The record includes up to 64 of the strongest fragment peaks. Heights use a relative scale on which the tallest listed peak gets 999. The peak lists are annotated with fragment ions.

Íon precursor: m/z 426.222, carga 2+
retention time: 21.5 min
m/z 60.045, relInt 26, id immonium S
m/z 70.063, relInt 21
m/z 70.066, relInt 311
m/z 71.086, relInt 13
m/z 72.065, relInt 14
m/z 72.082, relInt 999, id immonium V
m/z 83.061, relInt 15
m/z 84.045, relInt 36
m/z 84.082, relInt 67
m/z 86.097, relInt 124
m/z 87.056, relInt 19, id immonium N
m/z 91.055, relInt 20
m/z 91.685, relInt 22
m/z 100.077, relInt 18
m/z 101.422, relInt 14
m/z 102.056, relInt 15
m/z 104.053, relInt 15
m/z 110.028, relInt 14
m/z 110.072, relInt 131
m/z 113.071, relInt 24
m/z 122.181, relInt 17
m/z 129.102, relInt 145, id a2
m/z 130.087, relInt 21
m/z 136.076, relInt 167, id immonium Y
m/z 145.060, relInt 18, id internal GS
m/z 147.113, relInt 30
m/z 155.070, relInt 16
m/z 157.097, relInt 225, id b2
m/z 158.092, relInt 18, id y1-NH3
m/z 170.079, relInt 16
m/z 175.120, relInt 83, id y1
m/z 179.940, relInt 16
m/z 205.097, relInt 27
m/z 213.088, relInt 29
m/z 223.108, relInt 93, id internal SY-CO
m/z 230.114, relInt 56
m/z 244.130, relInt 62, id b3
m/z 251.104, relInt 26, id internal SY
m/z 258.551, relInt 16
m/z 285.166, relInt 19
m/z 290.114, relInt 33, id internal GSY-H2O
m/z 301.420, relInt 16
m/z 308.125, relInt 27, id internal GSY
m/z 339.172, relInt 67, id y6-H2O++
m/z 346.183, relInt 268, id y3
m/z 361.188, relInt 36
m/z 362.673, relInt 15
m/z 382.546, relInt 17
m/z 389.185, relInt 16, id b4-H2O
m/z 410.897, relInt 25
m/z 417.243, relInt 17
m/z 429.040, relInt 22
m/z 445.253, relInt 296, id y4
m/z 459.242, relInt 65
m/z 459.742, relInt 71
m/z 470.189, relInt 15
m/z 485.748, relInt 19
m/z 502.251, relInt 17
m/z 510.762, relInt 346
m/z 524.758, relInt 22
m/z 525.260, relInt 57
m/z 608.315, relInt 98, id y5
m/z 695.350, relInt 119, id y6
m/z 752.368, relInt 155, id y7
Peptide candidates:
1) VGSYVGNR (confidence 99%)
Monoisotopic mass: 850.4297 Da | Matched intensity: 61% | Bond coverage: 6 of 7 | From protein: Alcohol dehydrogenase 1 (ADH1, P00330) | Protein positions: 292-299 | Organism: Saccharomyces cerevisiae | Peptide ends: one end was not made by the enzyme

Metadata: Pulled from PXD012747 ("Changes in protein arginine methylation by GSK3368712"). Taxon: Homo sapiens. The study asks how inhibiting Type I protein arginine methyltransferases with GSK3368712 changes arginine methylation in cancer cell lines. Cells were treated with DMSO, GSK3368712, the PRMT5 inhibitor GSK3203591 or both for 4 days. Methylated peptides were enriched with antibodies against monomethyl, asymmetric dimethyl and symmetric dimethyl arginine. Digested with trypsin. Precursor fragmentation: HCD.